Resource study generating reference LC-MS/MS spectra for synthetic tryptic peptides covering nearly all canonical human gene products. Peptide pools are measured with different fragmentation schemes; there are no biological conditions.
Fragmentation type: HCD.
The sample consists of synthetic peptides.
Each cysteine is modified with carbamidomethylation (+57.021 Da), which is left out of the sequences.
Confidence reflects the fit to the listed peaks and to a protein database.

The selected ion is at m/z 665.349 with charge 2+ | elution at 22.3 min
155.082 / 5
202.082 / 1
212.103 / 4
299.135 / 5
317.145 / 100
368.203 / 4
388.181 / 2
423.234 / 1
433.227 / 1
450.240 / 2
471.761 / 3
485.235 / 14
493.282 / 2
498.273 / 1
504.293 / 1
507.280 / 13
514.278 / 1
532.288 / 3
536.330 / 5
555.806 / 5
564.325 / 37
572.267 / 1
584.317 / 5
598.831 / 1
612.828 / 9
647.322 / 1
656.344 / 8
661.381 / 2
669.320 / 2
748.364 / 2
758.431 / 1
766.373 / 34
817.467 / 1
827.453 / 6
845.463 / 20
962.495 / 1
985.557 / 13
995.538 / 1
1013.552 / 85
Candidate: GPGRPVPPSPAPGGS
How sure: high
Molecular formula: C58H92N18O18
Calculated monoisotopic mass: 1328.6837 Da
Intensity explained: 97%
Bond coverage: 12 of 14
Precursor neutral mass: 1328.683 Da
Explained peaks:
mz,ion
317.145,y4
388.181,y5
485.235,y6
572.267,y7
669.320,y8
766.373,y9
962.495,y11
155.082,b2
212.103,b3
368.203,b4
564.325,b6
661.381,b7
758.431,b8
845.463,b9
423.234,b9++
471.761,b10++
1013.552,b11
507.280,b11++
555.806,b12++
584.317,b13++
612.828,b14++
202.082,y3-H2O
299.135,y4-H2O
748.364,y9-H2O
827.453,b9-H2O
995.538,b11-H2O
498.273,b11-H2O++
536.330,a6
817.467,a9
985.557,a11
656.344,precursor-H2O++